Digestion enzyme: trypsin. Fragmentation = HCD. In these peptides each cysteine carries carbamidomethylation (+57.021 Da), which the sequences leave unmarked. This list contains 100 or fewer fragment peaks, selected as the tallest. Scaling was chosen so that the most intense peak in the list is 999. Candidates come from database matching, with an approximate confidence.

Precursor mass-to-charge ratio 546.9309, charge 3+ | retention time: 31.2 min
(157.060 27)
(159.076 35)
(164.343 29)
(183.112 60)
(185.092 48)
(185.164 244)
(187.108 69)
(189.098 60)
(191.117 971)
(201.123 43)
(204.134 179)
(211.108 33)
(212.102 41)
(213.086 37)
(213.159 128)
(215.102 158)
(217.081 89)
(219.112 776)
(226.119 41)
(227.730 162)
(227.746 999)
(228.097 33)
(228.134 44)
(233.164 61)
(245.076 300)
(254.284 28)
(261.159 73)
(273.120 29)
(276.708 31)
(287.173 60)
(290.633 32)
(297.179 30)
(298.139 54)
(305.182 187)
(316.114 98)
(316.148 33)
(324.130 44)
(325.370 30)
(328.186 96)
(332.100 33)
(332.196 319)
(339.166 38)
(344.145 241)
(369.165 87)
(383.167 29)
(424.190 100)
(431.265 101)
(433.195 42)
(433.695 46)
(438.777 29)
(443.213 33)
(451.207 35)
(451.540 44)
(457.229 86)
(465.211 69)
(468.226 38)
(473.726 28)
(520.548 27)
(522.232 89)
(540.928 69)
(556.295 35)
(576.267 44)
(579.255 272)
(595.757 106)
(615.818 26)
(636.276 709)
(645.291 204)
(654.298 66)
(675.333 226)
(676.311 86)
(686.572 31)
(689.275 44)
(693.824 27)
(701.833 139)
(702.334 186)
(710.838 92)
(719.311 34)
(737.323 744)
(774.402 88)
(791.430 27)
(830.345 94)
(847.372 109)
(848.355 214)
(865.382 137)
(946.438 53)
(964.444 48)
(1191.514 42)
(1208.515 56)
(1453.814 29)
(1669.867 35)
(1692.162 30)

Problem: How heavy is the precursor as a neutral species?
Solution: 1637.771 Da, found by subtracting 1.00728 from the m/z and multiplying the difference by 3.

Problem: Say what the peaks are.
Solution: 204.134 (y2); 305.182 (y3); 465.211 (y4); 522.232 (y5); 579.255 (y6); 636.276 (y7); 737.323 (y8); 369.165 (y8++); 865.382 (y9); 433.195 (y9++); 964.444 (y10); 1208.515 (y12); 654.298 (y13++); 710.838 (y14++); 219.112 (b2); 332.196 (b3); 431.265 (b4); 675.333 (b6); 774.402 (b7); 187.108 (y2-NH3); 287.173 (y3-H2O); 719.311 (y8-H2O); 847.372 (y9-H2O); 848.355 (y9-NH3); 424.190 (y9-H2O++); 946.438 (y10-H2O); 473.726 (y10-H2O++); 595.757 (y12-H2O++); 645.291 (y13-H2O++); 701.833 (y14-H2O++); 191.117 (a2); 540.928 (parent-H2O+++); 159.076 (int TG); 185.164 (int LV-CO); 213.159 (int LV); 215.102 (int VD); 217.081 (int DE-CO); 228.134 (int VQ); 233.164 (int FL-CO); 245.076 (int DE); 261.159 (int FL); 273.120 (int TGGG); 328.186 (int LVD); 332.100 (int GGGC); 344.145 (int VDE); 443.213 (int VDEV); 457.229 (int LVDE); 433.695 (y9++ 13C); 702.334 (y14-H2O++ 13C)

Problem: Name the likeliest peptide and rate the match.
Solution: AFLVDEVQTGGGCTGK
Estimated probability: 0.99

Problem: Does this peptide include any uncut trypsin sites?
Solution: There are none.